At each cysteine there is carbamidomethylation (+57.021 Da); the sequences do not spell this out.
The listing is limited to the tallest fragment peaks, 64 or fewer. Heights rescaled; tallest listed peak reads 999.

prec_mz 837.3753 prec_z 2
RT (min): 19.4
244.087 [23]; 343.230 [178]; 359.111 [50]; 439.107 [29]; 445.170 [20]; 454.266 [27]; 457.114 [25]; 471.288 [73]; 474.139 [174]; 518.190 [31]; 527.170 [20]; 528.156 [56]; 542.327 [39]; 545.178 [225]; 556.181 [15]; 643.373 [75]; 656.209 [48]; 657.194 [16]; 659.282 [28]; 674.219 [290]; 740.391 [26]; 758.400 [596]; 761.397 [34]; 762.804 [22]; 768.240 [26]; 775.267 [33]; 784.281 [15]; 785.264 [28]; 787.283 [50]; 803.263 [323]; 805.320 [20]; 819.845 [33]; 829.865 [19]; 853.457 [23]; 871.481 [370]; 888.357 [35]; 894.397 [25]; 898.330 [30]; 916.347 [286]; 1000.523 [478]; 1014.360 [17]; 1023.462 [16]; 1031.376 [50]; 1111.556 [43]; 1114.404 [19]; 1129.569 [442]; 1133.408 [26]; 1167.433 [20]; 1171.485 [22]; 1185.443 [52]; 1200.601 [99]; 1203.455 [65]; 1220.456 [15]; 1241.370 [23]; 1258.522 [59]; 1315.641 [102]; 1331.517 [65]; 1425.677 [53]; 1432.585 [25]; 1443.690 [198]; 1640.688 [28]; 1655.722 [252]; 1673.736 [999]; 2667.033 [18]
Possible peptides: {"DDQDAEEIDTAQPVK": "99%"}
Modifications: none; Formula: C68H108N18O31; Theoretical neutral mass: 1672.7428 Da; Precursor mass error: -4.0 ppm; Explained intensity: 86%; Backbone bonds with an ion: 11 of 14; From protein: K Homology domain-containing protein (PDIGIT_LOCUS12129, A0A9W4XY36); Measured neutral mass: 1672.736 Da; Residues whose order the peaks leave open: P13-K15
Interpreted peaks: 343.230 -> y3; 471.288 -> y4; 542.327 -> y5; 643.373 -> y6; 758.400 -> y7; 871.481 -> y8; 1000.523 -> y9; 1129.569 -> y10; 1200.601 -> y11; 1315.641 -> y12; 1443.690 -> y13; 359.111 -> b3; 474.139 -> b4; 545.178 -> b5; 674.219 -> b6; 803.263 -> b7; 916.347 -> b8; 1031.376 -> b9; 1203.455 -> b11; 1331.517 -> b12; 454.266 -> y4-NH3; 740.391 -> y7-H2O; 853.457 -> y8-H2O; 1111.556 -> y10-H2O; 1425.677 -> y13-H2O; 457.114 -> b4-NH3; 527.170 -> b5-H2O; 528.156 -> b5-NH3; 656.209 -> b6-H2O; 657.194 -> b6-NH3; 785.264 -> b7-H2O; 898.330 -> b8-H2O; 1014.360 -> b9-NH3; 1114.404 -> b10-H2O; 1185.443 -> b11-H2O; 775.267 -> a7; 888.357 -> a8; 1673.736 -> parent

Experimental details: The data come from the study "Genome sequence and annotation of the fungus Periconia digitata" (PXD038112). Sampled organism(s): Periconia digitata. Sample details: strain: Y3 (CNCM I-4278); material: mycelium. Protein cleavage by trypsin. Instrument = timsTOF Pro.